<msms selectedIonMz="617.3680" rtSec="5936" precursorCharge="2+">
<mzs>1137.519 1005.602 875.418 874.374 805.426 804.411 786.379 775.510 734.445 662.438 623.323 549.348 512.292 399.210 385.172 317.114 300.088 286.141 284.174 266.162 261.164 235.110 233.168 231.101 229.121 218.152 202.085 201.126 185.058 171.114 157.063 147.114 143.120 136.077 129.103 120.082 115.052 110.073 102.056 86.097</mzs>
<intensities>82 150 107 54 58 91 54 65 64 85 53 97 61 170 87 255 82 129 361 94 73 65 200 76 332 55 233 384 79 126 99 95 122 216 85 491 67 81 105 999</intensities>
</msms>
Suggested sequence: VETELIFALAK [almost certain]
Modified residues: none; Calculated mass: 1232.7016 Da; Bonds covered: 6 of 10; Source protein: Clathrin heavy chain 1 (CLTC, Q00610); Position in protein: 1169-1179; Taxon: Homo sapiens; Measured neutral mass: 1232.721 Da; Order not fixed by the main ion series: V1-E2, T3-E4, F7-L9
Annotated peaks:
mz,ion
147.114,y1 +K
218.152,y2 +A
549.348,y5 +FAL
662.438,y6 +I
775.510,y7 +L
1005.602,y9 +TE
229.121,b2 +VE
129.103,y1-H2O
201.126,a2
231.101,int ET
233.168,int IF-CO
261.164,int IF
86.097,L/I immonium
102.056,E immonium
120.082,F immonium

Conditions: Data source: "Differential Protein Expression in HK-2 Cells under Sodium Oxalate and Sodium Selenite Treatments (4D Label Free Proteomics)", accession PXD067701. The sample analysed here came from Homo sapiens. The sample: strain: HK-2; material: cells. Enzyme used for proteolysis: trypsin. Mass spectrometer Q Exactive, fragmentation HCD.